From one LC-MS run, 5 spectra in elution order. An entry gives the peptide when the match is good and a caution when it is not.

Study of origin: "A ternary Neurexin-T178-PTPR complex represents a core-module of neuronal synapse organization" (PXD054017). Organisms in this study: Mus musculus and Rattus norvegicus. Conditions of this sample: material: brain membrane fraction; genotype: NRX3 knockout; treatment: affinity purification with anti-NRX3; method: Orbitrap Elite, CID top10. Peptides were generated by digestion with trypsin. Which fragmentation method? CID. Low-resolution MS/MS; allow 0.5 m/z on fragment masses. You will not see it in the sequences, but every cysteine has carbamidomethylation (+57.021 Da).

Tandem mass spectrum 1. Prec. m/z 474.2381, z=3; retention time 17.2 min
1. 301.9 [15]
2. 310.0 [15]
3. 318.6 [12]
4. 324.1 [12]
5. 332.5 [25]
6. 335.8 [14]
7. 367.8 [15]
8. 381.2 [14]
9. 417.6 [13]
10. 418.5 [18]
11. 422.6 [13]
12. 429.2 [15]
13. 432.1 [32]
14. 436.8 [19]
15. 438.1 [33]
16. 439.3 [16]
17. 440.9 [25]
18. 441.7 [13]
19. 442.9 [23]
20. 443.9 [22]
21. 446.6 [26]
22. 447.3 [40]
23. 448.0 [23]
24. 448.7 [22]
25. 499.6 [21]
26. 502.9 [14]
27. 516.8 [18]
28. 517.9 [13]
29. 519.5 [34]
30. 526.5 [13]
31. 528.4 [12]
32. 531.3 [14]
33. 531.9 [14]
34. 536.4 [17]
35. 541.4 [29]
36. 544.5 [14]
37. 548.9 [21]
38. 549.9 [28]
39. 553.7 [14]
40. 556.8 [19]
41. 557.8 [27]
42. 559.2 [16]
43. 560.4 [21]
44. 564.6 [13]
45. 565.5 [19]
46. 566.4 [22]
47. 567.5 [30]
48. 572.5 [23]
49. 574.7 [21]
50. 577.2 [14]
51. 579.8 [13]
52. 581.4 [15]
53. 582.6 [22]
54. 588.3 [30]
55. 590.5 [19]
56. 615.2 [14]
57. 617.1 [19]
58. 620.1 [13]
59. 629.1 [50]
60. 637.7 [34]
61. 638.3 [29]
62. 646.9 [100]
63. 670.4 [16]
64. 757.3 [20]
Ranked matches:
1) KLREHSESFCK (75%)
Annotation: 646.9 (y_10++), 637.7 (b_10++), 557.8 (b_9++), 440.9 (b_7++), 757.3 (y_6), 590.5 (y_9++), 670.4 (y_5), 335.8 (y_5++)

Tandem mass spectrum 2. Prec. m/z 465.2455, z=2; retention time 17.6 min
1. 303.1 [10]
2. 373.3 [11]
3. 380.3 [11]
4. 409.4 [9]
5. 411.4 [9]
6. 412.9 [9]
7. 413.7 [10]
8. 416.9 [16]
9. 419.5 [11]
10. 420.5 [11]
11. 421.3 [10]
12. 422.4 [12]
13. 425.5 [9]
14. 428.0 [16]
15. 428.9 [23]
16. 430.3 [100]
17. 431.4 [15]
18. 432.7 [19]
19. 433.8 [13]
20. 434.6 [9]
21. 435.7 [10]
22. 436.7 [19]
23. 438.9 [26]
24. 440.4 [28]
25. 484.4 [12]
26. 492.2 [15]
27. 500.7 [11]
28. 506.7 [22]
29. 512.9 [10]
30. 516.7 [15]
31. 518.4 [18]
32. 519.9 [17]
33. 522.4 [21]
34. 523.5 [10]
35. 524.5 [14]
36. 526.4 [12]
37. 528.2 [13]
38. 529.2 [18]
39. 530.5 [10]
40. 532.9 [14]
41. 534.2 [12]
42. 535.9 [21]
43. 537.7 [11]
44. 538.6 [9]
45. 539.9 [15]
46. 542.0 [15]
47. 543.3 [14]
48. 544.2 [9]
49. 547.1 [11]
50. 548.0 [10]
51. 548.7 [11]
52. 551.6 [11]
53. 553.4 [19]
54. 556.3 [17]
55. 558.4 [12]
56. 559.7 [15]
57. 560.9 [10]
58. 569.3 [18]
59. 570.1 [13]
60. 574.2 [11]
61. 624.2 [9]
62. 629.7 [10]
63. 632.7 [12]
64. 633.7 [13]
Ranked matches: unknown

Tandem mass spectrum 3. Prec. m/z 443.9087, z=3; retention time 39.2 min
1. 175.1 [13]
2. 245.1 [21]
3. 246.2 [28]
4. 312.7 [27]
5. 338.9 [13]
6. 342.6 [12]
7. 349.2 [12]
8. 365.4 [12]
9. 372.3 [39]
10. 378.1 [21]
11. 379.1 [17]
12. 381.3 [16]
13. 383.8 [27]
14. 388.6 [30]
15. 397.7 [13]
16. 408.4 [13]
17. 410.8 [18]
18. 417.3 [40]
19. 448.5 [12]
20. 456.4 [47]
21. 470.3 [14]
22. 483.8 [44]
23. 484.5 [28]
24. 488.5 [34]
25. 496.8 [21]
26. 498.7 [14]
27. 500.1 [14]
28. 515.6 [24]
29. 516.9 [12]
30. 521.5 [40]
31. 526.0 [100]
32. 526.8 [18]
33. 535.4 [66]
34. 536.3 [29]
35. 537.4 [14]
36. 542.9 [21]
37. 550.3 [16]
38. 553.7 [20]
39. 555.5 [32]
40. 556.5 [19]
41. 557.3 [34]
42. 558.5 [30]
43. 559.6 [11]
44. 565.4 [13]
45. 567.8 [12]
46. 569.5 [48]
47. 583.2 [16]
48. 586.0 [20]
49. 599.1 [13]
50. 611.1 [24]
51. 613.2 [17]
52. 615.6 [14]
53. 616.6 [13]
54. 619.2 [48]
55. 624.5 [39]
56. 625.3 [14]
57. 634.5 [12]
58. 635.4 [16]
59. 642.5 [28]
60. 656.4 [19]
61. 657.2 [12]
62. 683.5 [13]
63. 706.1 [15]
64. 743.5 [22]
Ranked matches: unidentified

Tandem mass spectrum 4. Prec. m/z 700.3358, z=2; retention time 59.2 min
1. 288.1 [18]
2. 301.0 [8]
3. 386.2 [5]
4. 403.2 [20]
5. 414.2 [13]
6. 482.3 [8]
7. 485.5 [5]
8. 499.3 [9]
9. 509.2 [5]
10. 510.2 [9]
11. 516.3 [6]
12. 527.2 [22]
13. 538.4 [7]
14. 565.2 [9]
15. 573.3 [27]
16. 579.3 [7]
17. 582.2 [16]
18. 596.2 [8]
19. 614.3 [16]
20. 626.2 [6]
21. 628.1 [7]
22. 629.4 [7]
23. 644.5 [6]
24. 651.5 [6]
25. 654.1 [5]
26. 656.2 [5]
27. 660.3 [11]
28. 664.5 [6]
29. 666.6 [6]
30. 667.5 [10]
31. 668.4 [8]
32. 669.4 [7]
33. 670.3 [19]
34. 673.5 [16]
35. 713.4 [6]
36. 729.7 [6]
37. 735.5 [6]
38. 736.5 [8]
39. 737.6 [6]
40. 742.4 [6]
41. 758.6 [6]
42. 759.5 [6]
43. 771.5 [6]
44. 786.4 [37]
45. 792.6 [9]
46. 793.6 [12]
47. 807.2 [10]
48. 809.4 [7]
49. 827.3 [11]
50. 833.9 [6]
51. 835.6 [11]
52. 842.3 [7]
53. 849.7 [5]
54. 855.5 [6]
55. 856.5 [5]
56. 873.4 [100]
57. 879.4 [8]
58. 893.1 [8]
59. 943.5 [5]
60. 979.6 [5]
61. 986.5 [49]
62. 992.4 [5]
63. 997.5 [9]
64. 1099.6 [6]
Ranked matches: unassigned

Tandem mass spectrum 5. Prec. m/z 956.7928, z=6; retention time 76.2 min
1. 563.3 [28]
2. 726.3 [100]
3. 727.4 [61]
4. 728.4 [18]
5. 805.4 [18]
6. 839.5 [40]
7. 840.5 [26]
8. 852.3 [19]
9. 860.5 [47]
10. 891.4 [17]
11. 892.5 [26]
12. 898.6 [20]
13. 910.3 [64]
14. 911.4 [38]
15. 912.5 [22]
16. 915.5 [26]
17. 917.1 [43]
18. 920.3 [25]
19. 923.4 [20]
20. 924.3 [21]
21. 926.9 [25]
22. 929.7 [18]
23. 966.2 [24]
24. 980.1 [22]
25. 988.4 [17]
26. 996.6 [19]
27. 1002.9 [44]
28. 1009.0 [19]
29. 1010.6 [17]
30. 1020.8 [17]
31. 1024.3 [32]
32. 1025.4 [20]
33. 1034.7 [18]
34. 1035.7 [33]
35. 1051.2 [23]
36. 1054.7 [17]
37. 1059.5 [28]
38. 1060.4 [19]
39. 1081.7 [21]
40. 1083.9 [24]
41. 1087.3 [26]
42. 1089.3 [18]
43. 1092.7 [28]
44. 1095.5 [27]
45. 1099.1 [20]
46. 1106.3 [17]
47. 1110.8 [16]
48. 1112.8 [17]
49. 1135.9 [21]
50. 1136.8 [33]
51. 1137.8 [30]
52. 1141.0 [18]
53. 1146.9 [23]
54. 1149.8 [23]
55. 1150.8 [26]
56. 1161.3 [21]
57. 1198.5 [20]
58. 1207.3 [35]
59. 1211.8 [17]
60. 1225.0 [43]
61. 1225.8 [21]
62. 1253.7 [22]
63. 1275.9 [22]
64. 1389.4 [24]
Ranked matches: unassigned